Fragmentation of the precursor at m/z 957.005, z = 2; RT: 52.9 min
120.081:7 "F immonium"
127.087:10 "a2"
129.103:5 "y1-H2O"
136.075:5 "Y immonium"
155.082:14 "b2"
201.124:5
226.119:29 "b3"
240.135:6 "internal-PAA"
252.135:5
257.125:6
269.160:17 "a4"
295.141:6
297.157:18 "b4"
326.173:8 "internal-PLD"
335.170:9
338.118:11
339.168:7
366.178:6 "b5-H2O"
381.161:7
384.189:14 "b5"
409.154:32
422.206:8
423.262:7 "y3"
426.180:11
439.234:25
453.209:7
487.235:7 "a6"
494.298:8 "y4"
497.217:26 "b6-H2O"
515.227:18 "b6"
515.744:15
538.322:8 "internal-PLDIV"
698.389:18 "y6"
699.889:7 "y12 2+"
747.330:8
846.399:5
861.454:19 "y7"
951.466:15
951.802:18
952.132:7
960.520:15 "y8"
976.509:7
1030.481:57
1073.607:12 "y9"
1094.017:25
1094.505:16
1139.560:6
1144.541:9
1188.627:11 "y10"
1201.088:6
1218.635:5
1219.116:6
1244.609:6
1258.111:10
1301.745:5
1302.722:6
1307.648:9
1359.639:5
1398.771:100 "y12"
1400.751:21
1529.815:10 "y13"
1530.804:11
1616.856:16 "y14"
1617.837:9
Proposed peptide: GPAASMPLDIVYGFAYLK
Reliability: 90%
Monoisotopic mass: 1911.9805 Da | Intensity explained: 50% | Backbone bonds with an ion: 12 of 17 | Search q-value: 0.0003 | Protein match: Fumarate hydratase class II (fumC, F0RAG1) | Protein positions: 35-52 | Protein's organism: Cellulophaga lytica | Precursor neutral mass: 1911.995 Da | Order not shown by the fragments: G1-P2, P7-L8, G13-F14, Y16-K18

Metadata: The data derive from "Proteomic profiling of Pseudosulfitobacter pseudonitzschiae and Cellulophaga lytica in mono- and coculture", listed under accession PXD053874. Species in the dataset: Cellulophaga lytica and Pseudosulfitobacter pseudonitzschiae. The sample: material: cells from agar colonies; medium: RMAR agar (1.2% agar). The peptides result from digestion with trypsin. The instrument was Orbitrap Exploris 480, and the fragmentation method was HCD.